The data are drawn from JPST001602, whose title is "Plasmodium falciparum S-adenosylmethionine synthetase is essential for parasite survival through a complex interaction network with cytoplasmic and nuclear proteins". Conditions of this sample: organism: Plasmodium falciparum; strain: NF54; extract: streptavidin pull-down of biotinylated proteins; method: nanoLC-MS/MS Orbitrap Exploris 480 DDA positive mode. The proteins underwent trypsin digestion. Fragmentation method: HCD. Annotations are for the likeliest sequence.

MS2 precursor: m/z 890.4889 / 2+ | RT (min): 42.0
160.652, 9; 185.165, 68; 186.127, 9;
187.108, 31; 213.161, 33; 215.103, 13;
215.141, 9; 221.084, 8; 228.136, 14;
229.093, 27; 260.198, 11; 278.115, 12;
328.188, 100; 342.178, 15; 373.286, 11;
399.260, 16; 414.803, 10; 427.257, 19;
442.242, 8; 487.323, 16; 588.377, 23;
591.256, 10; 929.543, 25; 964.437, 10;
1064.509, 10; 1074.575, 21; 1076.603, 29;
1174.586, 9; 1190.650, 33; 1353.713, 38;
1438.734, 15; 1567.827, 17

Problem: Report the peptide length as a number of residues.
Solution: Peptide length = 15 residues.

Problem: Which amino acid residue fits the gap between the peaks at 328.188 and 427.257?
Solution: They sit 99.069 apart, and that matches valine (V) (residue mass 99.068).

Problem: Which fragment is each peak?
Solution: 260.198 y2, 373.286 y3, 487.323 y4, 588.377 y5, 929.543 y8, 1076.603 y9, 1190.650 y10, 1353.713 y11, 1567.827 y13, 213.161 b2, 328.188 b3, 427.257 b4, 1174.586 b10-18, 185.165 a2, 399.260 a4, 187.108 internal-VD-28, 215.103 internal-VD, 215.141 internal-IT, 228.136 internal-NI, 229.093 internal-NN, 278.115 internal-YN, 342.178 internal-NNI

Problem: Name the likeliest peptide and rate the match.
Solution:
  LVDVYNFNNITNLIK	near certain

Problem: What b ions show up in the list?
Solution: b2, b3 and b4.

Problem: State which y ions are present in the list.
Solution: y2, y3, y4, y5, y8, y9, y10, y11 and y13.

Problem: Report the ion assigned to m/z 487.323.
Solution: At m/z 487.323 the ion is y4, which denotes the last 4 residues (NLIK), charge 1+.

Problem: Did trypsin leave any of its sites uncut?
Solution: Zero missed sites.